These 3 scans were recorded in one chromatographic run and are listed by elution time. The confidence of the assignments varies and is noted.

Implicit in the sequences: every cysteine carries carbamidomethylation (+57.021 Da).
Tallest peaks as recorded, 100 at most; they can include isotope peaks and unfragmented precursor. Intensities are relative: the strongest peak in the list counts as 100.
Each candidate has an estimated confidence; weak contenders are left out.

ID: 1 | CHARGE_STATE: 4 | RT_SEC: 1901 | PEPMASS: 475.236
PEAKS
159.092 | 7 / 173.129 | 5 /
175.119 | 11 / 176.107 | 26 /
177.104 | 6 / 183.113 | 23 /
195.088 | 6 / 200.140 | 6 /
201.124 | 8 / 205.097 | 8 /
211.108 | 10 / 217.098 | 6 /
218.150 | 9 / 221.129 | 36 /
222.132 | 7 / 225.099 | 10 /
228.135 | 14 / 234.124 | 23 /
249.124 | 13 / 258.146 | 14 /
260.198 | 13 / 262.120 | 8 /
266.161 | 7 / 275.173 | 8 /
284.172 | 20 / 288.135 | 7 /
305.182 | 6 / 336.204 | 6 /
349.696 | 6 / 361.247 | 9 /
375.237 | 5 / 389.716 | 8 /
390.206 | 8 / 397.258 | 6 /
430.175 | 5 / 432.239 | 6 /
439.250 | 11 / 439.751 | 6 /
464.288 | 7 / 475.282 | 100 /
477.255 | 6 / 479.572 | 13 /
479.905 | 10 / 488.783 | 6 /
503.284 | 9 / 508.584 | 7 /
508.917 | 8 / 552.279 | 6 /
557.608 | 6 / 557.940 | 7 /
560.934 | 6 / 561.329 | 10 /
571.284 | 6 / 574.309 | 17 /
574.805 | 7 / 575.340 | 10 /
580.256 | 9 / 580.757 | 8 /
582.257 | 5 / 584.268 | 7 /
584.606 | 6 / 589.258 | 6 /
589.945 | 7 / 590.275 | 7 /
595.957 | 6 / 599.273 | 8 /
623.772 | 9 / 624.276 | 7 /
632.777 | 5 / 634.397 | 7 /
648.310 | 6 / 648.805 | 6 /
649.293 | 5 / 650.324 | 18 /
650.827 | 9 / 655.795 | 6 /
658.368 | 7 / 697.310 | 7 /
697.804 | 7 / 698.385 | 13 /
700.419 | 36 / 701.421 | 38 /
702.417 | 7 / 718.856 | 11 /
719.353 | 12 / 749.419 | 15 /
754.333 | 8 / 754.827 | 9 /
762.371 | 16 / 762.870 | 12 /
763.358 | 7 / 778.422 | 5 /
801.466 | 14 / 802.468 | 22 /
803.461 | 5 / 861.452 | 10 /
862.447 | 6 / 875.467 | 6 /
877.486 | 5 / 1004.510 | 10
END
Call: LNFSHGTHE(me)YHAETIK
Chance of being right: 45%
Other contenders: LNFSHGTHEYHAE(me)TIK (prob. 40%)
Localization is not certain.
Fragment matches under the best match:
  200.14 a2
  211.11 b2-NH3
  228.14 b2
  260.20 y2
  349.70 y6^2
  361.25 y3
  479.57 y12^3
  479.91 y12^3+i
  508.58 y13^3
  508.92 y13^3+i
  557.61 y14^3
  557.94 y14^3+i
  561.33 y5
  571.28 y9^2
  650.32 y11^2
  650.83 y11^2+i
  698.39 y6
  718.86 y12^2
  719.35 y12^2+i
  762.37 y13^2
  762.87 y13^2+i
  861.45 y7
  1004.51 y8

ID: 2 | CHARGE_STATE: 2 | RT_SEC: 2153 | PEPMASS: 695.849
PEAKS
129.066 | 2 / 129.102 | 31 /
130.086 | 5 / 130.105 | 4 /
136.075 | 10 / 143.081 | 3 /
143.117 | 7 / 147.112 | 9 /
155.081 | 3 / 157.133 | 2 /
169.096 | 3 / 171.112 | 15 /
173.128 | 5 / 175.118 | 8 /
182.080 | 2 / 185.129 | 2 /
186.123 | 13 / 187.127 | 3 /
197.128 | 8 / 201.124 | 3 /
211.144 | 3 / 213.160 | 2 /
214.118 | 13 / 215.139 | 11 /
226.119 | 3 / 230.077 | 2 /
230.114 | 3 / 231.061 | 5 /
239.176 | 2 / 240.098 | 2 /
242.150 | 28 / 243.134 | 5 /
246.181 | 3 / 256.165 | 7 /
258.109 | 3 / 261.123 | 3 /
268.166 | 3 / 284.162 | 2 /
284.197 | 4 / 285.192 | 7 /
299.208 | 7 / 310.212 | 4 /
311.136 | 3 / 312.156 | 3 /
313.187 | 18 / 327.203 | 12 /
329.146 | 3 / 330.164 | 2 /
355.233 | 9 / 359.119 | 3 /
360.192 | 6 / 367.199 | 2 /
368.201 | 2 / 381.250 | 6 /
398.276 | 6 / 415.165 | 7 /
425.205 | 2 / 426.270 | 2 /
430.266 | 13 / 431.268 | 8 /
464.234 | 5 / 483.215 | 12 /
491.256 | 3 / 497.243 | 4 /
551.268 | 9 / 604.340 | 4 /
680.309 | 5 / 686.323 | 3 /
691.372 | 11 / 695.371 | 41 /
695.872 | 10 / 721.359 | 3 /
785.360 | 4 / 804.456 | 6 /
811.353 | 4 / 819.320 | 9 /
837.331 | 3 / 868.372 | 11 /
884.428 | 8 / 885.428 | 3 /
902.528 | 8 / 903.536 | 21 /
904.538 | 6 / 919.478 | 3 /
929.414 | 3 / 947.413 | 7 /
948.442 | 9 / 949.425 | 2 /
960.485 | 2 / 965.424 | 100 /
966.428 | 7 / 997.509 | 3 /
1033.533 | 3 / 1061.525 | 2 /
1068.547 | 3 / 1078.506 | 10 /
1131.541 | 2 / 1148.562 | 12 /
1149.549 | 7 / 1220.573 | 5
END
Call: no confident match

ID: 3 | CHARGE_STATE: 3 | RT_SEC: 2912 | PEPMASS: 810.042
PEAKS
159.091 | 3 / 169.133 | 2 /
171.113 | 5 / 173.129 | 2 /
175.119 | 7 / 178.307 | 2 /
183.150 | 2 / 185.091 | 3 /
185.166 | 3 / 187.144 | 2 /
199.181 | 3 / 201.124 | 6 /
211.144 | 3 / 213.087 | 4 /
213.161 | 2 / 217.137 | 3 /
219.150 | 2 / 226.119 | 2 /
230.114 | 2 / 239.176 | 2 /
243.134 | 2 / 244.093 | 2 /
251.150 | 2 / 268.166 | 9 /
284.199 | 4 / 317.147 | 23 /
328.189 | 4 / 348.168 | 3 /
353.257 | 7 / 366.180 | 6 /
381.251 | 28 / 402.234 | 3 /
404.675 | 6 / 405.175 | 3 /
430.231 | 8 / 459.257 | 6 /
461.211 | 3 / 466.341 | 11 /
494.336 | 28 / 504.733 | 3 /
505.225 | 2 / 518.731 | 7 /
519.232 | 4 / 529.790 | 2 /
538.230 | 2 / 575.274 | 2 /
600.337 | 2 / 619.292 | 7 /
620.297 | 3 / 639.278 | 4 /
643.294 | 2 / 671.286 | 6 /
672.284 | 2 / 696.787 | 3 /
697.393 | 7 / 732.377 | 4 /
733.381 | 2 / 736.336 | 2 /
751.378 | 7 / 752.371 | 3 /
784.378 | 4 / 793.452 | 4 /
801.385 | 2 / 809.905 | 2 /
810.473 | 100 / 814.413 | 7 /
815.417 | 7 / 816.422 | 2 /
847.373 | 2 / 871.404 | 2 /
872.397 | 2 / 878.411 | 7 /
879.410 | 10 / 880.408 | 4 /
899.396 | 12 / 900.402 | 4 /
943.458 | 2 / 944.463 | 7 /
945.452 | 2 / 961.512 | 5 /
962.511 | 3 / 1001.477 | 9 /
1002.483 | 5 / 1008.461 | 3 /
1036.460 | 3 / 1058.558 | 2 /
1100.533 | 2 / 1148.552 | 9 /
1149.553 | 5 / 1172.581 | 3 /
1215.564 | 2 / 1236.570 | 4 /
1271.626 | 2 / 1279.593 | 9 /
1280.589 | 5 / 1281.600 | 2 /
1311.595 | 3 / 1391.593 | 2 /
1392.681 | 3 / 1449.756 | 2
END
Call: N(deam)IHGDTPYHIMFGPDICGPGTK
Chance of being right: 95%
Matched intensity: 24%; Cleavages seen: 14 of 21; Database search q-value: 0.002; Order taken from the database: N1-H3, G4-D5, P14-D15, P19-K22
Fragment matches:
  201.12 a2
  348.17 b3-H2O
  366.18 b3
  402.23 y4
  459.26 y5
  518.73 b9^2
  519.23 b9^2+i
  538.23 b5
  575.27 b10^2
  619.29 y6
  620.30 y6+i
  639.28 b6
  732.38 y7
  733.38 y7+i
  736.34 b7
  871.40 a8
  899.40 b8
  900.40 b8+i
  944.46 y9
  1001.48 y10
  1002.48 y10+i
  1008.46 a9
  1036.46 b9
  1148.55 y11
  1149.55 y11+i
  1279.59 y12
  1280.59 y12+i
  1281.60 y12+2i
  1392.68 y13

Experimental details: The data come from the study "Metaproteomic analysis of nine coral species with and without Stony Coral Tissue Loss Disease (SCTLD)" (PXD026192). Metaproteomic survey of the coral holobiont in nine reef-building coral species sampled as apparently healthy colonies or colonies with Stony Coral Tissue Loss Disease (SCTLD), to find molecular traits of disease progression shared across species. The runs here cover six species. Protease: trypsin. Instrument of acquisition: Orbitrap Fusion Lumos.